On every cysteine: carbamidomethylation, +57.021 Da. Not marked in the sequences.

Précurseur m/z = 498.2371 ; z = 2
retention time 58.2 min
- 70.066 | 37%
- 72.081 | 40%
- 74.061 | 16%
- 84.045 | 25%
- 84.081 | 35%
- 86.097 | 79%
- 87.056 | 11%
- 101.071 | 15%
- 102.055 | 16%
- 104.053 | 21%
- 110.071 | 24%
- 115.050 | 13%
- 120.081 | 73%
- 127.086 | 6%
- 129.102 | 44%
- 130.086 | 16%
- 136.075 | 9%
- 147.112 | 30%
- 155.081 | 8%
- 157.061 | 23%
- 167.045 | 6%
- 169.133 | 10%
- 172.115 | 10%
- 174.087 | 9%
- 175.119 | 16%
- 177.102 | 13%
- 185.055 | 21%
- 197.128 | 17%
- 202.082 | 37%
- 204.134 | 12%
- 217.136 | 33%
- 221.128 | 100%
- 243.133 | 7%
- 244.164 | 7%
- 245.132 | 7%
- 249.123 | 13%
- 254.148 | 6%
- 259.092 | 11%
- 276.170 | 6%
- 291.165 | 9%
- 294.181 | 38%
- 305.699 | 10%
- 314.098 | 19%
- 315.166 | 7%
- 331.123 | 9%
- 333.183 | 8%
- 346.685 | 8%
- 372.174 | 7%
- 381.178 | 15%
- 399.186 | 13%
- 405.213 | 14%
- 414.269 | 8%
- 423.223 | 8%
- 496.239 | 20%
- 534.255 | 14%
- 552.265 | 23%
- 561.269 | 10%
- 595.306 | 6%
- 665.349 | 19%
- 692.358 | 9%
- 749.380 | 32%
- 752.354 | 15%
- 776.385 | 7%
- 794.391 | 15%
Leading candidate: SNELEEFK
Reliability: very strong
Mods: none
Formula: C43H66N10O17
Calculated mass: 994.4607 Da
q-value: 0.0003
From protein: Band 4.1-like protein 5 (Epb41l5, Q8BGS1)
Residues: 488-495
Organism: Mus musculus
Observed mass: 994.460 Da
Assignments:
- 70.066 | 37% "unassigned"
- 72.081 | 40% "unassigned"
- 74.061 | 16% "unassigned"
- 84.045 | 25% "E-H2O immonium"
- 84.081 | 35% "K-NH3 immonium"
- 86.097 | 79% "L/I immonium"
- 87.056 | 11% "N immonium"
- 101.071 | 15% "unassigned"
- 102.055 | 16% "E immonium"
- 104.053 | 21% "unassigned"
- 110.071 | 24% "unassigned"
- 115.050 | 13% "unassigned"
- 120.081 | 73% "F immonium"
- 127.086 | 6% "unassigned"
- 129.102 | 44% "y1-H2O+"
- 130.086 | 16% "y1-NH3+"
- 136.075 | 9% "unassigned"
- 147.112 | 30% "y1+"
- 155.081 | 8% "unassigned"
- 157.061 | 23% "unassigned"
- 167.045 | 6% "unassigned"
- 169.133 | 10% "unassigned"
- 172.115 | 10% "unassigned"
- 174.087 | 9% "a2+"
- 175.119 | 16% "unassigned"
- 177.102 | 13% "unassigned"
- 185.055 | 21% "b2-NH3+"
- 197.128 | 17% "unassigned"
- 202.082 | 37% "b2+"
- 204.134 | 12% "unassigned"
- 217.136 | 33% "unassigned"
- 221.128 | 100% "unassigned"
- 243.133 | 7% "unassigned"
- 244.164 | 7% "unassigned"
- 245.132 | 7% "unassigned"
- 249.123 | 13% "unassigned"
- 254.148 | 6% "unassigned"
- 259.092 | 11% "unassigned"
- 276.170 | 6% "y2-H2O+"
- 291.165 | 9% "unassigned"
- 294.181 | 38% "y2+"
- 305.699 | 10% "unassigned"
- 314.098 | 19% "b3-NH3+"
- 315.166 | 7% "unassigned"
- 331.123 | 9% "b3+"
- 333.183 | 8% "unassigned"
- 346.685 | 8% "unassigned"
- 372.174 | 7% "int. ELE"
- 381.178 | 15% "unassigned"
- 399.186 | 13% "unassigned"
- 405.213 | 14% "y3-H2O+"
- 414.269 | 8% "unassigned"
- 423.223 | 8% "y3+"
- 496.239 | 20% "unassigned"
- 534.255 | 14% "y4-H2O+"
- 552.265 | 23% "y4+"
- 561.269 | 10% "unassigned"
- 595.306 | 6% "unassigned"
- 665.349 | 19% "y5+"
- 692.358 | 9% "unassigned"
- 749.380 | 32% "unassigned"
- 752.354 | 15% "unassigned"
- 776.385 | 7% "y6-H2O+"
- 794.391 | 15% "y6+"

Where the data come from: The sample was prepared from Mus musculus. Sample details: strain: Pkd1 flox/flox; Pax8rtTA; TetOCre; material: primary kidney cell culture; extract: anti-Anks3 immunoprecipitate, 75 kDa gel band. The proteins underwent trypsin digestion. Run on Q Exactive Plus.